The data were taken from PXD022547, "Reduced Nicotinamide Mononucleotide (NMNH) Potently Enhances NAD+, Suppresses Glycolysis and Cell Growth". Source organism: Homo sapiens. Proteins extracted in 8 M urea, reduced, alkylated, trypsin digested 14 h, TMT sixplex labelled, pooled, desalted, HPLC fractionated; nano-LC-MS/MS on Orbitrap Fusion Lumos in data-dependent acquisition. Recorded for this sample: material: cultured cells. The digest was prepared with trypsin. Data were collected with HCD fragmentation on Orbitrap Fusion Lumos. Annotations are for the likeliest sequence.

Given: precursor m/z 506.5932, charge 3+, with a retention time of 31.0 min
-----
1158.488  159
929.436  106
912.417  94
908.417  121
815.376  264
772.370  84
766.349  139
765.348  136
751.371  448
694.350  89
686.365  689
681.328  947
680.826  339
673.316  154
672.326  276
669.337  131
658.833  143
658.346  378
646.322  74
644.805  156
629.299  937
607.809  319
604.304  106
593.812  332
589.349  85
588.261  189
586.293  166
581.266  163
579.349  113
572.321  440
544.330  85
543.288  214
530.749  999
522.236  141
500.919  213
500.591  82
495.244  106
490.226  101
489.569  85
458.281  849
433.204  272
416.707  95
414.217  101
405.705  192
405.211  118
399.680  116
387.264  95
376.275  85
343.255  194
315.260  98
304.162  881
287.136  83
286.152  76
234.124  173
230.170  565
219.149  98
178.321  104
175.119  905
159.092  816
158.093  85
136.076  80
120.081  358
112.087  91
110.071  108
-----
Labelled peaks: 112.087 = immonium R-NH3, 158.093 = y(1)-NH3, 159.092 = immonium W, 175.119 = y(1), 230.170 = intact tag, 286.152 = y(2)-H2O, 287.136 = y(2)-NH3, 304.162 = y(2), 315.260 = a(1), 343.255 = b(1), 416.707 = y(6)^2, 433.204 = y(3), 458.281 = b(2), 500.591 = prec-H2O^3, 500.919 = prec-NH3^3, 522.236 = y(8)-NH3^2, 530.749 = y(8)^2, 543.288 = b(7)^2, 544.330 = a(3), 572.321 = b(3), 588.261 = y(9)^2, 607.809 = b(8)^2, 629.299 = y(5)-NH3, 646.322 = y(5), 669.337 = b(4)-NH3, 672.326 = b(9)^2, 686.365 = b(4), 815.376 = y(6)-NH3, 1158.488 = y(9)-NH3
Ranked matches:
#1 [TMT6plex]-LDNNWGREER, probability 99%
Mods: a TMT 6/10/11-plex tag on the N-terminus
Molecular formula: C61[13C]4H101N20[15N]O21
Theoretical neutral mass: 1516.7585 Da
Matched intensity: 62%
Bonds covered: 8 of 9
Source protein: Galectin-3 (LGALS3, P17931)
Residues the ladder does not order: G6-R7